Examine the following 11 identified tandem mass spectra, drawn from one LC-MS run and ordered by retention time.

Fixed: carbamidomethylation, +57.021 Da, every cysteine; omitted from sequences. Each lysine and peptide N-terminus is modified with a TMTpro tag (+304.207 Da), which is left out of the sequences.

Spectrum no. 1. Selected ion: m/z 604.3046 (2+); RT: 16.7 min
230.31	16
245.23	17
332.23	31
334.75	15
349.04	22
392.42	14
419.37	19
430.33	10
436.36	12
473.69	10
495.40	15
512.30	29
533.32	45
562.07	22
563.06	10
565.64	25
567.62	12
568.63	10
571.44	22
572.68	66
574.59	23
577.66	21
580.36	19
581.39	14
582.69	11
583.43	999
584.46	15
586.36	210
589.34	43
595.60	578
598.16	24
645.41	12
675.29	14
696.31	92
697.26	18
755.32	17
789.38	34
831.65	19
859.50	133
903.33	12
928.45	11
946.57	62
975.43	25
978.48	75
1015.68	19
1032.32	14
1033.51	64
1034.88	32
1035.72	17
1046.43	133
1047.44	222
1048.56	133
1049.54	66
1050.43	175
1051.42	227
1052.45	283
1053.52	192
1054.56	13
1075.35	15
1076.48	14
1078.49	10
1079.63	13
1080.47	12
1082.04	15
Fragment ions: 332.23 y3-NH3, 512.30 y4, 533.32 b2, 595.60 precursor-H2O 2+, 696.31 b3, 697.26 b3 isotope, 789.38 y6, 859.50 b4, 946.57 b5, 1033.51 b6
Candidate peptides: {"NNYYSSR": 0.99}

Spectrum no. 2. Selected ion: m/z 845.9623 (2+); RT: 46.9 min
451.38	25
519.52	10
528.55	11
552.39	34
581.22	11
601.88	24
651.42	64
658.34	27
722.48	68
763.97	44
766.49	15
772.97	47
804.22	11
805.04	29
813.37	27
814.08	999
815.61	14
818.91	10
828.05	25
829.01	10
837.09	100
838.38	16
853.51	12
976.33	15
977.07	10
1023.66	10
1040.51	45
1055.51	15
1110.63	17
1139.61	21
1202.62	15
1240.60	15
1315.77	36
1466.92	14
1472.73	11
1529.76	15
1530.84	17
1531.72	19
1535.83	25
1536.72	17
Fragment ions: 451.38 y1, 552.39 y2, 651.42 y3, 766.49 y4, 837.09 precursor-H2O 2+, 1040.51 b7, 1139.61 b8, 1240.60 b9
Candidate peptides: {"M[Oxidation]ESGLSDVTK": 0.90}

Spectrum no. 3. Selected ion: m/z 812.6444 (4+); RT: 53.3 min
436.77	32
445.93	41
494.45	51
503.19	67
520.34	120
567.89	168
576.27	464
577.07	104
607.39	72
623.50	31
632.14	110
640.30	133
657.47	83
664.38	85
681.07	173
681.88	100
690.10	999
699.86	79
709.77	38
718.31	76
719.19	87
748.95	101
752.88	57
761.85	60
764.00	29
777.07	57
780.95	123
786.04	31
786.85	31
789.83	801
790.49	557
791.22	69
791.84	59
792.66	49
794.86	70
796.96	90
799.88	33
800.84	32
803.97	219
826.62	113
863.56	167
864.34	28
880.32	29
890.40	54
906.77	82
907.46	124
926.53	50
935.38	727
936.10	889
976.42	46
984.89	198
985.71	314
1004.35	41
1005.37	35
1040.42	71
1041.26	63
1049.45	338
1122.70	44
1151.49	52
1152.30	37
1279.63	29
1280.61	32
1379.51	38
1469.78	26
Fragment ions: 520.34 b3, 576.27 y15 3+ or b9 2+, 607.39 b4, 640.30 b10 2+, 657.47 y11 2+ or y18 3+, 664.38 b5, 690.10 b11 2+, 748.95 y20 3+, 780.95 y14-H2O 2+ or y21-H2O 3+, 789.83 y14 2+, 826.62 b14-H2O 2+, 863.56 y15 2+, 890.40 b7, 906.77 y16 2+, 935.38 y17 2+, 984.89 y18 2+, 1004.35 b8, 1049.45 y19 2+, 1122.70 y20 2+, 1151.49 b9, 1152.30 b9 isotope, 1279.63 b10
Candidate peptides: {"SGASGPENFQVGSM[Oxidation]PPAQQQITSGQMHR": 0.98}

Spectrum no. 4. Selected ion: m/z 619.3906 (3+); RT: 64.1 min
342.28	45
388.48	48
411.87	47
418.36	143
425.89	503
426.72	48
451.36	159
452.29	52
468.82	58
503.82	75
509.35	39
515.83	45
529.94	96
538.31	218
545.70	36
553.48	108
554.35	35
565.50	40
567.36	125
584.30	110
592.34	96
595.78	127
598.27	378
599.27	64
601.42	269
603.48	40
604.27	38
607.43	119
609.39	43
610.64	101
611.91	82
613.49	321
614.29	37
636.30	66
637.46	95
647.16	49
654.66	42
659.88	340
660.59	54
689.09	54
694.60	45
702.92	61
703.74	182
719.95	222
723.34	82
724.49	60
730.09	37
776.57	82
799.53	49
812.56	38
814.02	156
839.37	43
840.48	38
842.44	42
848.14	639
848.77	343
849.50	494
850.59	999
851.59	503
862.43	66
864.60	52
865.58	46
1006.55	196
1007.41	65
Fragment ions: 418.36 b1, 425.89 b2 2+, 451.36 y1, 452.29 y1 isotope, 503.82 y6 2+, 538.31 y2, 567.36 b4 2+, 595.78 b5 2+, 613.49 precursor-H2O 3+, 659.88 b6 2+, 703.74 b7 2+, 719.95 y7 2+, 723.34 y4, 850.59 b2, 851.59 b2 isotope, 1006.55 y6, 1007.41 y6 isotope
Candidate peptides: {"LKPWGQSK": 0.99}

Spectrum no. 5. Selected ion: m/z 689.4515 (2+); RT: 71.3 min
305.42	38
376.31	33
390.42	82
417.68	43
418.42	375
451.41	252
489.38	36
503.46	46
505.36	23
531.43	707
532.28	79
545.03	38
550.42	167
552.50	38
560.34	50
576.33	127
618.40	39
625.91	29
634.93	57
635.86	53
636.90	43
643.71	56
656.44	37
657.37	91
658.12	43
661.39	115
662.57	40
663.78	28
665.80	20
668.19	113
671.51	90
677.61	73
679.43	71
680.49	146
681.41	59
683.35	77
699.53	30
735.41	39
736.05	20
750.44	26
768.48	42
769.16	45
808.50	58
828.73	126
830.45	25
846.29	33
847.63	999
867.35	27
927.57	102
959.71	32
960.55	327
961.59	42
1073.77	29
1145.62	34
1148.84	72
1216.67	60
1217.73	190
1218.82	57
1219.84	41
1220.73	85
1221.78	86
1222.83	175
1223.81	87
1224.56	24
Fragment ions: 390.42 a1, 418.42 b1, 451.41 y1, 503.46 a2, 531.43 b2, 532.28 b2 isotope, 550.42 y2, 661.39 y3-H2O, 671.51 a4, 679.43 y3, 680.49 precursor-H2O 2+, 699.53 b4, 750.44 y4, 828.73 b5, 830.45 y5-NH3, 847.63 y5, 927.57 b6, 960.55 y6, 961.59 y6 isotope
Candidate peptides: {"LLPAEVK": 0.99}

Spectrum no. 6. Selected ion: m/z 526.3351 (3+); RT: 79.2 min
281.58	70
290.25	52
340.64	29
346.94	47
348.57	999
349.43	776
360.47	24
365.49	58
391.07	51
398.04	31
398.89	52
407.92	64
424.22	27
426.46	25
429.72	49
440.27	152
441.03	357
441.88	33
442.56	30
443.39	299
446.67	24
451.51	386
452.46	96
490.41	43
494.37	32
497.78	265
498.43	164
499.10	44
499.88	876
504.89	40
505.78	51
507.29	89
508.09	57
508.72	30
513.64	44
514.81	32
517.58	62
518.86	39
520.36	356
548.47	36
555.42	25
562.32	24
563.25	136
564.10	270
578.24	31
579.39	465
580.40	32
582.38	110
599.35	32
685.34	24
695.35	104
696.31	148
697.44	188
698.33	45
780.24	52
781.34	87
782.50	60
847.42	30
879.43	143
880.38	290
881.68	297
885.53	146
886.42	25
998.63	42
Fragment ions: 443.39 b6 2+, 451.51 y1, 452.46 y1 isotope, 499.88 b7 2+, 520.36 precursor-H2O 3+, 564.10 b8 2+, 579.39 y2, 685.34 b4, 885.53 b6, 886.42 b6 isotope, 998.63 b7
Candidate peptides: {"LGPIEAIQK": 0.90}

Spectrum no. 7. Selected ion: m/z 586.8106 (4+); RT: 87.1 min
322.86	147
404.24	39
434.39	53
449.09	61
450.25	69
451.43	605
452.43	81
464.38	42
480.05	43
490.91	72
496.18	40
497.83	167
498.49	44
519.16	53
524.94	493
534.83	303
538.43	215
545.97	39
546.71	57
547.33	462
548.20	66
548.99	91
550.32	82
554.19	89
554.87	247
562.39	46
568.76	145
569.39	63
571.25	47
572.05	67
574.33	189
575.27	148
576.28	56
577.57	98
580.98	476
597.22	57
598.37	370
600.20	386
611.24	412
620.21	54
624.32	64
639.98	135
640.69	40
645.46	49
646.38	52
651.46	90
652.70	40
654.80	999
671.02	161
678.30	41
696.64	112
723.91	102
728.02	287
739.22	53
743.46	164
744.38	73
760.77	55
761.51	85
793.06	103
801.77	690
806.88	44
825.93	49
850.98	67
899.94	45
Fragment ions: 322.86 b3 2+, 434.39 b1, 534.83 y12 3+, 546.71 y8 2+, 547.33 b2, 548.20 b2 isotope, 600.20 y4, 671.02 y10 2+, 728.02 y11 2+, 743.46 b4, 744.38 b4 isotope, 801.77 y12 2+, 850.98 y13 2+
Candidate peptides: {"EIPVFNFTIHEIHCQR": 0.98}

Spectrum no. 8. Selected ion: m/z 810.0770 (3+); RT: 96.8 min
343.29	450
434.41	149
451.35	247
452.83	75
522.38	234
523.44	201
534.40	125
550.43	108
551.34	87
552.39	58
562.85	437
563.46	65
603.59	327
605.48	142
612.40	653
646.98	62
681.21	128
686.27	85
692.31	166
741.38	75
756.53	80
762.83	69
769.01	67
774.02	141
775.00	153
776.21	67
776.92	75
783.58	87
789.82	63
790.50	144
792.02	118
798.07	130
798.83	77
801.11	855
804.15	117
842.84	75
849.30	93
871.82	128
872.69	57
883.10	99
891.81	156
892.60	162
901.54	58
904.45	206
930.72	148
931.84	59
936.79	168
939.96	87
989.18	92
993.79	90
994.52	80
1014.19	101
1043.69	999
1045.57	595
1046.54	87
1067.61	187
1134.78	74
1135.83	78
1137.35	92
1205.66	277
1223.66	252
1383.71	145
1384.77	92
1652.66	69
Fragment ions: 343.29 y3, 434.41 b1, 452.83 b5 2+, 534.40 b6 2+, 562.85 b7 2+, 603.59 y10 2+, 612.40 b8 2+, 681.21 y12 2+, 686.27 y6, 692.31 b9 2+, 741.38 b4, 762.83 y13 2+, 790.50 b11 2+, 804.15 precursor-H2O 3+, 849.30 y7, 871.82 b12 2+, 904.45 b5, 936.79 b13 2+, 989.18 y17-H2O 2+, 1043.69 b15 2+, 1045.57 y9, 1046.54 y9 isotope, 1067.61 b6, 1205.66 y10 or b8-H2O, 1223.66 b8, 1383.71 b9, 1384.77 b9 isotope
Candidate peptides: {"EPPLYYGVCPVYEDVPAR": 0.99}

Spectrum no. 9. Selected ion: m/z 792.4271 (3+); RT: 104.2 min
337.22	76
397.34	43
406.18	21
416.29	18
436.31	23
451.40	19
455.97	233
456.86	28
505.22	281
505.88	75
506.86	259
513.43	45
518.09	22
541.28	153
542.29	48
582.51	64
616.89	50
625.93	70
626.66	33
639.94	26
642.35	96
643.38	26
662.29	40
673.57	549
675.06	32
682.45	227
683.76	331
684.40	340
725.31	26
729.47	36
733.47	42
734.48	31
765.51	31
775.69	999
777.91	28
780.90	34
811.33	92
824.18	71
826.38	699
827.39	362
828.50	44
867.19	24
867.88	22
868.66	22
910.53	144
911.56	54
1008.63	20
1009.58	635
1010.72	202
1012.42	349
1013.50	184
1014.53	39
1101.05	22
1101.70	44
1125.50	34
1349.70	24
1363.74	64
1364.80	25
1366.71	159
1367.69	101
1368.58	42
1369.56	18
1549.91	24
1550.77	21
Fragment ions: 416.29 y3, 455.97 b7 2+, 505.22 b8 2+, 506.86 y8 2+, 582.51 b10 2+, 616.89 b11-H2O 2+, 625.93 b11 2+, 642.35 y5, 643.38 y5 isotope, 673.57 b12-H2O 2+, 682.45 b12 2+, 683.76 y12 2+, 729.47 y6, 733.47 y13 2+, 775.69 b13 2+, 811.33 b6 or y15 2+, 824.18 b14 2+, 826.38 y7, 827.39 y7 isotope, 910.53 b7, 911.56 b7 isotope, 1009.58 b8, 1010.72 b8 isotope, 1012.42 y8, 1013.50 y8 isotope, 1101.05 b19 2+, 1125.50 y9, 1349.70 y12-NH3, 1363.74 b12, 1364.80 b12 isotope, 1366.71 y12, 1367.69 y12 isotope, 1549.91 b13, 1550.77 b13 isotope
Candidate peptides: {"YGAASGVVPGSLWPSPEQLR": 0.90}

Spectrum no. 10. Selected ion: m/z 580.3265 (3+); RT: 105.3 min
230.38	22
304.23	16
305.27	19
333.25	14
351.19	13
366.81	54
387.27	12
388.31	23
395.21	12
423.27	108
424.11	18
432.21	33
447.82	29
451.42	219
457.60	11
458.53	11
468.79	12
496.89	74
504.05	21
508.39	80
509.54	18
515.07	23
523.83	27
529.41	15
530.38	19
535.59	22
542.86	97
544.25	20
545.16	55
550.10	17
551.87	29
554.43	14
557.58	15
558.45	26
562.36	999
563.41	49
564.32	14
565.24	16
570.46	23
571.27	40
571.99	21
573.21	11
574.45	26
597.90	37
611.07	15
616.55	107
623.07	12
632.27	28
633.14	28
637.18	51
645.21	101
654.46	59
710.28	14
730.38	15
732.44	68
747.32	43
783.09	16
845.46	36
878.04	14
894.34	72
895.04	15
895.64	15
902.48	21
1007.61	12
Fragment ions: 423.27 b5 2+, 432.21 y3, 447.82 y7 2+, 496.89 b6 2+, 597.90 b8 2+, 632.27 y5, 645.21 b9-H2O 2+, 654.46 b9 2+, 732.44 b4, 747.32 y6, 845.46 b5, 894.34 y7
Candidate peptides: {"TLNVLFDSLQER": 0.90}

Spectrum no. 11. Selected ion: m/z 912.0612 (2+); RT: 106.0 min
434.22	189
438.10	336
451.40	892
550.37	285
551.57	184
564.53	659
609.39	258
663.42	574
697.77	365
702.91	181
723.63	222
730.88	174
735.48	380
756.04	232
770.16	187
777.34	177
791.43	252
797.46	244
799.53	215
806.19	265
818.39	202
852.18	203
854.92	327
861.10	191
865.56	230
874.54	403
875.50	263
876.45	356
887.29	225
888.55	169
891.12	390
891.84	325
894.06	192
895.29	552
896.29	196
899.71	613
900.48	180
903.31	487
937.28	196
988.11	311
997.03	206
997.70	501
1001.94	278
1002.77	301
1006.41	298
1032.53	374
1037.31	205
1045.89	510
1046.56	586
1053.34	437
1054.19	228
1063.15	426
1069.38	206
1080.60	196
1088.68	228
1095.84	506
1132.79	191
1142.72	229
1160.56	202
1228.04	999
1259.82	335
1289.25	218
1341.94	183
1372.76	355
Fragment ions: 434.22 b1, 451.40 y1, 564.53 y2, 609.39 y8 2+, 663.42 y3, 735.48 b4, 791.43 y4, 903.31 precursor-H2O 2+, 1032.53 b7, 1088.68 y7, 1142.72 b8-H2O, 1160.56 b8, 1259.82 b9, 1372.76 b10
Candidate peptides: {"ETAEALLQVLK": 0.99}

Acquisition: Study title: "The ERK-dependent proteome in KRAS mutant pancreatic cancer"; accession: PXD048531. Derived from Homo sapiens. Urea lysis, reduction/alkylation, LysC/trypsin digestion, TMTpro 16-plex labelling, high-pH RP fractionation (24 proteome fractions; Fe-NTA then TiO2 phosphoenrichment), nanoLC C18 120 min on Orbitrap Fusion Lumos, SPS-MS3 for proteome, HCD MS2 for phosphoproteome. The sample: material: cultured cells; health: pancreatic ductal adenocarcinoma (KRAS mutant); extract: total peptides (global proteome); multiplexed conditions: SCH772984 1 uM vs vehicle (DMSO), 1 h and 24 h; fraction: 15. Digestion: trypsin. The instrument in this experiment was Orbitrap Fusion Lumos; ions were fragmented by CID. Fragment masses are of low resolution, good to about 0.5 m/z.